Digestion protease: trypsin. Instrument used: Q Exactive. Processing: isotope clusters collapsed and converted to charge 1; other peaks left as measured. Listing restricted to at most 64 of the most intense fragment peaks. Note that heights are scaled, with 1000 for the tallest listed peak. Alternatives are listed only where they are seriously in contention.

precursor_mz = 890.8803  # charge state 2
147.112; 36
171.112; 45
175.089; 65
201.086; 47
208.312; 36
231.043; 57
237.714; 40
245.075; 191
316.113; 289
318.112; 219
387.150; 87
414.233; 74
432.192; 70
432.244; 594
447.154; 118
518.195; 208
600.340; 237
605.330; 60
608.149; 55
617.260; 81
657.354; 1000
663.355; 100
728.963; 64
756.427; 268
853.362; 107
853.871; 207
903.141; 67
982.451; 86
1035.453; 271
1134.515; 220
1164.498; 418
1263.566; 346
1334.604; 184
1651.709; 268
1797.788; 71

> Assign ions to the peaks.
147.11 = y1, 171.11 = int. AV, 175.09 = a2, 201.09 = int. EA, 245.08 = int. DE, 316.11 = int. ADE, 318.11 = b3, 387.15 = int. ADEA, 414.23 = y4-H2O, 432.24 = y4, 447.15 = b4, 518.20 = b5, 600.34 = y6, 617.26 = b6, 657.35 = y7, 756.43 = y8, 1164.50 = y9, 1263.57 = y10, 1334.60 = y11

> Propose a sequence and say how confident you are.
MADEAVC(+305.07)VGPAPTSK [0.90]

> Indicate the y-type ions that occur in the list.
y1, y4, y6, y7, y8, y9, y10 and y11.

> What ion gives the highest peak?
m/z 657.354 is labelled y7, which refers to the last 7 residues (GPAPTSK), charge 1+.